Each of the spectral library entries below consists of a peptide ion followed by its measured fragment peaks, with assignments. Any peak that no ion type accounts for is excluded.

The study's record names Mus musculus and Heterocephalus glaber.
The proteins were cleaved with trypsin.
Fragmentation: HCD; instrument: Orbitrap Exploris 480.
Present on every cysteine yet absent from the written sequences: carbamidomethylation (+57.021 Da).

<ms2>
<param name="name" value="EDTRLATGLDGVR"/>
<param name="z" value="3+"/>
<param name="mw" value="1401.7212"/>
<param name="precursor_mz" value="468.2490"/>
<peakList>
<Peak mass="158.093" height="68" label="y1-NH3"/>
<Peak mass="175.119" height="193" label="y1"/>
<Peak mass="280.165" height="82" label="y5++"/>
<Peak mass="331.210" height="440" label="y3"/>
<Peak mass="385.193" height="41" label="b7-H2O++"/>
<Peak mass="429.210" height="88" label="y4-NH3"/>
<Peak mass="446.237" height="999" label="y4"/>
<Peak mass="484.215" height="373" label="b4-H2O"/>
<Peak mass="502.233" height="48" label="b4"/>
<Peak mass="559.322" height="134" label="y5"/>
<Peak mass="579.839" height="64" label="y11++"/>
<Peak mass="597.299" height="198" label="b5-H2O"/>
<Peak mass="616.343" height="235" label="y6"/>
<Peak mass="637.342" height="54" label="y12++"/>
<Peak mass="668.339" height="124" label="b6-H2O"/>
<Peak mass="669.325" height="50" label="b6-NH3"/>
<Peak mass="686.349" height="75" label="b6"/>
<Peak mass="717.390" height="131" label="y7"/>
<Peak mass="826.405" height="279" label="b8-H2O"/>
<Peak mass="844.418" height="164" label="b8"/>
</peakList>
</ms2>
Confidence: 0.99

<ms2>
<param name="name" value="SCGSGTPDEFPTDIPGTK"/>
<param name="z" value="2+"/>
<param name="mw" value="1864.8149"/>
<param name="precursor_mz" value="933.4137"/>
<peakList>
<Peak mass="129.102" height="40" label="y1-H2O"/>
<Peak mass="213.087" height="41" label="PD internal"/>
<Peak mass="248.070" height="178" label="b2"/>
<Peak mass="305.092" height="88" label="b3"/>
<Peak mass="305.182" height="72" label="y3"/>
<Peak mass="314.136" height="50" label="TPD internal"/>
<Peak mass="342.132" height="90" label="PDE internal"/>
<Peak mass="384.224" height="77" label="y4-H2O"/>
<Peak mass="392.122" height="44" label="b4"/>
<Peak mass="402.235" height="999" label="y4"/>
<Peak mass="427.221" height="53" label="PTDI internal"/>
<Peak mass="431.133" height="41" label="b5-H2O"/>
<Peak mass="461.204" height="77" label="FPTD internal"/>
<Peak mass="489.197" height="144" label="PDEF internal"/>
<Peak mass="515.320" height="229" label="y5"/>
<Peak mass="532.182" height="205" label="b6-H2O"/>
<Peak mass="550.193" height="74" label="b6"/>
<Peak mass="658.822" height="71" label="y12++"/>
<Peak mass="810.438" height="40" label="y8-H2O"/>
<Peak mass="828.445" height="505" label="y8"/>
<Peak mass="975.520" height="115" label="y9"/>
<Peak mass="1020.378" height="41" label="b10-H2O"/>
<Peak mass="1038.392" height="41" label="b10"/>
<Peak mass="1104.555" height="99" label="y10"/>
<Peak mass="1299.622" height="45" label="y12-NH3"/>
<Peak mass="1316.636" height="598" label="y12"/>
</peakList>
</ms2>
Confidence: 0.99

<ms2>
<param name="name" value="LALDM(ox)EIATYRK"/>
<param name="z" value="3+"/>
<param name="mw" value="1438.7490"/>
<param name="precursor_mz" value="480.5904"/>
<peakList>
<Peak mass="129.102" height="275" label="y1-H2O"/>
<Peak mass="130.086" height="108" label="y1-NH3"/>
<Peak mass="147.114" height="167" label="y1"/>
<Peak mass="157.134" height="499" label="a2"/>
<Peak mass="185.128" height="266" label="b2"/>
<Peak mass="392.112" height="172" label="DM(ox)E internal"/>
<Peak mass="466.277" height="117" label="y3"/>
<Peak mass="514.266" height="206" label="y8++"/>
<Peak mass="539.780" height="148" label="y9-CH4SO++"/>
<Peak mass="567.326" height="355" label="y4"/>
<Peak mass="571.777" height="261" label="y9++"/>
<Peak mass="596.320" height="141" label="y10-CH4SO++"/>
<Peak mass="628.324" height="152" label="y10++"/>
<Peak mass="638.363" height="999" label="y5"/>
<Peak mass="663.842" height="136" label="y11++"/>
<Peak mass="751.445" height="365" label="y6"/>
<Peak mass="880.490" height="298" label="y7"/>
<Peak mass="1078.547" height="143" label="y9-CH4SO"/>
</peakList>
</ms2>
Confidence: 0.99

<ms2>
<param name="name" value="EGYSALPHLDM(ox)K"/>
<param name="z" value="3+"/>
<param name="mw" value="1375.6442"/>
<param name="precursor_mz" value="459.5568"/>
<peakList>
<Peak mass="110.072" height="62" label="immonium H"/>
<Peak mass="129.103" height="140" label="y1-H2O"/>
<Peak mass="136.076" height="999" label="immonium Y"/>
<Peak mass="147.113" height="29" label="y1"/>
<Peak mass="157.134" height="78" label="AL-CO internal"/>
<Peak mass="159.077" height="112" label="a2"/>
<Peak mass="169.061" height="89" label="b2-H2O"/>
<Peak mass="185.130" height="36" label="AL internal"/>
<Peak mass="193.098" height="111" label="GY-CO internal"/>
<Peak mass="221.091" height="28" label="GY internal"/>
<Peak mass="223.109" height="106" label="YS-CO internal"/>
<Peak mass="230.151" height="73" label="y2-CH4SO"/>
<Peak mass="233.094" height="56" label="YS-H2O internal"/>
<Peak mass="235.120" height="117" label="PH internal"/>
<Peak mass="251.103" height="37" label="YS internal"/>
<Peak mass="294.148" height="174" label="y2"/>
<Peak mass="330.163" height="131" label="y5++"/>
<Peak mass="346.691" height="81" label="y6-CH4SO++"/>
<Peak mass="348.204" height="30" label="LPH internal"/>
<Peak mass="366.176" height="36" label="HLD internal"/>
<Peak mass="369.684" height="27" label="y6-H2O++"/>
<Peak mass="378.690" height="510" label="y6++"/>
<Peak mass="409.173" height="41" label="y3"/>
<Peak mass="419.158" height="31" label="b4-H2O"/>
<Peak mass="435.232" height="49" label="y7++"/>
<Peak mass="435.735" height="51" label="y7++ 13C"/>
<Peak mass="463.231" height="209" label="PHLD internal"/>
<Peak mass="470.752" height="51" label="y8++"/>
<Peak mass="482.263" height="32" label="y9-CH4SO++"/>
<Peak mass="514.265" height="99" label="y9++"/>
<Peak mass="522.261" height="78" label="y4"/>
<Peak mass="595.319" height="52" label="y5-CH4SO"/>
<Peak mass="659.320" height="109" label="y5"/>
<Peak mass="692.373" height="246" label="y6-CH4SO"/>
<Peak mass="756.371" height="476" label="y6"/>
<Peak mass="869.445" height="32" label="y7"/>
</peakList>
</ms2>
Confidence: 0.99